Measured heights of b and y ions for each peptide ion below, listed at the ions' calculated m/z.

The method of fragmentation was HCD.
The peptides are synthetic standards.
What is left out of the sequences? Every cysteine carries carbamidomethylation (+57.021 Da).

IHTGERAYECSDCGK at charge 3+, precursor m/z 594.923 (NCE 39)
147.1128 38 y1+
204.1343 62 y2+
251.1503 79 b2+
352.1979 4 b3+
364.1649 100 y3+
479.1919 13 y4+
529.2567 2 b9++
566.2239 9 y5+
609.2720 2 b10++
623.2530 4 y10++
716.2850 14 y12++
726.2545 12 y6+
766.8088 35 y13++
835.3383 3 y14++
855.2971 6 y7+
1018.3605 3 y8+
1089.3976 3 y9+

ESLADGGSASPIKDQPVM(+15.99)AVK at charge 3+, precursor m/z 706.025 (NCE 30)
147.1128 20 y1+
217.0819 31 b2+
246.1812 7 y2+
317.2183 7 y3+
330.1660 17 b3+
401.2031 7 b4+
464.2537 8 y4+
621.3497 20 y11++
660.3749 15 y6+
664.8658 15 y12++
700.3843 26 y13++
743.9003 9 y14++
772.4111 25 y15++
788.4335 6 y7+
800.9218 80 y16++
858.4352 100 y17++
893.9538 69 y18++
903.4604 12 y8+
950.4958 15 y19++
994.0119 6 y20++
1031.5554 7 y9+
1241.6923 12 y11+

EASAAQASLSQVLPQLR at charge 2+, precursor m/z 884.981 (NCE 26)
175.1190 12 y1+
201.0870 8 b2+
288.1190 5 b3+
288.2030 5 y2+
359.1561 6 b4+
430.1932 20 b5+
513.3143 100 y4+
558.2518 9 b6+
626.3984 31 y5+
629.2889 15 b7+
716.3210 8 b8+
725.4669 17 y6+
829.4050 11 b9+
853.5254 6 y7+
940.5574 25 y8+
1053.6415 11 y9+
1140.6736 26 y10+
1143.5641 10 b12+
1211.7107 24 y11+
1256.6481 10 b13+
1339.7692 9 y12+

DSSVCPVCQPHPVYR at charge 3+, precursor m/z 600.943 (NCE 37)
175.1190 19 y1+
203.0663 9 b2+
290.0983 11 b3+
338.1823 3 y2+
384.7112 7 y6++
389.1667 3 b4+
528.7558 14 y8++
534.3035 61 y4+
578.2900 7 y9++
626.8164 26 y10++
671.3624 10 y5+
706.8317 6 y11++
768.4152 100 y6+
896.4737 19 y7+
1056.5044 55 y8+
1155.5728 12 y9+
1252.6255 10 y10+

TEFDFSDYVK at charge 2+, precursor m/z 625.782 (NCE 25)
147.1128 5 y1+
231.0975 78 b2+
246.1812 2 y2+
378.1660 5 b3+
379.6896 1 y6++
409.2445 4 y3+
437.2031 1 y7++
493.1929 4 b4+
510.7373 7 y8++
524.2715 3 y4+
575.2586 1 y9++
611.3035 13 y5+
640.2613 1 b5+
727.2933 1 b6+
758.3719 19 y6+
842.3203 1 b7+
873.3989 29 y7+
1005.3836 1 b8+
1020.4673 100 y8+
1104.4520 1 b9+
1149.5099 3 y9+

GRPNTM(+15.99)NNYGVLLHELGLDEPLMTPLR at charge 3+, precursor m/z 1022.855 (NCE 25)
175.1190 33 y1+
385.2558 17 y3+
486.3035 17 y4+
610.7775 28 b11++
667.3195 16 b12++
723.8616 10 b13++
792.3910 40 b14++
810.9243 47 y14++
827.4808 33 y7+
856.9123 100 b15++
867.4664 16 y15++
913.4543 94 b16++
941.9651 39 b17++
956.5234 34 y8+
998.5071 47 b18++
1056.0205 31 b19++
1071.5503 34 y9+
1120.5419 29 b20++
1184.6344 18 y10+
1241.6559 52 y11+
1333.6317 12 b12+
1354.7399 38 y12+
1446.7158 32 b13+
1446.7228 32 b26++
1483.7825 25 y13+
1620.8414 15 y14+

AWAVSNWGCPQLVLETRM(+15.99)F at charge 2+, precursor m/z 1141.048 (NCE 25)
258.1237 42 b2+
313.1216 5 y2+
329.1608 92 b3+
428.2292 25 b4+
469.2228 15 y3+
515.2612 10 b5+
570.2704 47 y4+
629.3042 14 b6+
699.3130 55 y5+
705.3494 2 y11++
812.3971 93 y6+
815.3835 26 b7+
826.8998 4 y13++
872.4050 9 b8+
883.9213 2 y14++
911.4655 35 y7+
927.4373 4 y15++
976.9715 5 y16++
984.9911 2 b17++
1012.4901 4 y17++
1024.5496 19 y8+
1032.4357 15 b9+
1058.5088 2 b18++
1152.6082 3 y9+
1249.6609 100 y10+
1257.5470 2 b11+
1370.6310 6 b12+
1409.6915 19 y11+
1466.7130 61 y12+
1469.6995 10 b13+
1582.7834 3 b14+
1652.7924 20 y13+
1711.8260 2 b15+
1766.8353 9 y14+
1853.8673 18 y15+
1952.9357 2 y16+

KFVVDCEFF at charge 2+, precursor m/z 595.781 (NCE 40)
166.0863 100 y1+
276.1707 9 b2+
295.1708 1 b5++
313.1547 24 y2+
375.2391 27 b3+
474.3075 24 b4+
589.3344 19 b5+
749.3651 10 b6+
878.4077 16 b7+
1025.4761 2 b8+

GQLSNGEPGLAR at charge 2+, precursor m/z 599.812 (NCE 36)
175.1190 14 y1+
186.0873 88 b2+
246.1561 6 y2+
299.1714 8 b3+
359.2401 2 y3+
386.2034 1 b4+
416.2616 3 y4+
513.3143 100 y5+
642.3569 6 y6+
699.3784 31 y7+
813.4213 29 y8+
900.4534 72 y9+
1013.5374 28 y10+
1024.5059 1 b11+